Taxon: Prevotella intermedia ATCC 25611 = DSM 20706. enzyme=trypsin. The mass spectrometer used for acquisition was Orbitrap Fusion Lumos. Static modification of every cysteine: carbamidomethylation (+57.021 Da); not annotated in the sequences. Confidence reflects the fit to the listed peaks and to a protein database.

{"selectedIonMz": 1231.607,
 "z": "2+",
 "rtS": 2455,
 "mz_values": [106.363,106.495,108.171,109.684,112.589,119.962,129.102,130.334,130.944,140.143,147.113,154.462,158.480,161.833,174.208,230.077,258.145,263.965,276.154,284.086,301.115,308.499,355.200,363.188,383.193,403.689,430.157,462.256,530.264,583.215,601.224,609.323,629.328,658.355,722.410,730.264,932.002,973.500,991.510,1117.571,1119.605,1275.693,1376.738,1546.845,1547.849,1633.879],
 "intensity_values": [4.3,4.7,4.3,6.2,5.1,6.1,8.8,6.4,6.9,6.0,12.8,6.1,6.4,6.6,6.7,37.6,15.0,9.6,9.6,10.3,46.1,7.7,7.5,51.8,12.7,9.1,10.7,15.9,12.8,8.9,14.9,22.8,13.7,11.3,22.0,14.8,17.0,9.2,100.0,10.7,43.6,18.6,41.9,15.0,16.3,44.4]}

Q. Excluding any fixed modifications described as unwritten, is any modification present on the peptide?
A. None to report.

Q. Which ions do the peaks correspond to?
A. 991.510 is y9; 363.188 is y3; 301.115 is b3; 1633.879 is y16; 1119.605 is y10; 1376.738 is y13; 230.077 is b2; 609.323 is y5; 722.410 is y6; 1275.693 is y12; 1547.849 is y15 isotope; 462.256 is y4; 258.145 is y2-H2O; 1546.845 is y15; 601.224 is b6; 730.264 is b7; 629.328 is internal PGDIFV; 147.113 is y1; 530.264 is internal PGDIF; 383.193 is internal PGDI; 430.157 is internal QGDE; 284.086 is b3-NH3; 276.154 is y2; 973.500 is y9-H2O; 583.215 is b6-H2O; 129.102 is y1-H2O

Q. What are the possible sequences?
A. NDAQGDEVSGITGVKPGDIFVSEK 0.99

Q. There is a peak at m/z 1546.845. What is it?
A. At m/z 1546.845: y15, corresponding to the last 15 residues (GITGVKPGDIFVSEK), charge 1+.

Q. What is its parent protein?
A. OmpA-like domain-containing protein (CUC04_03535, A0A2G9IFM1), residues 202 to 225; the same sequence is also encoded elsewhere (other genes: 13).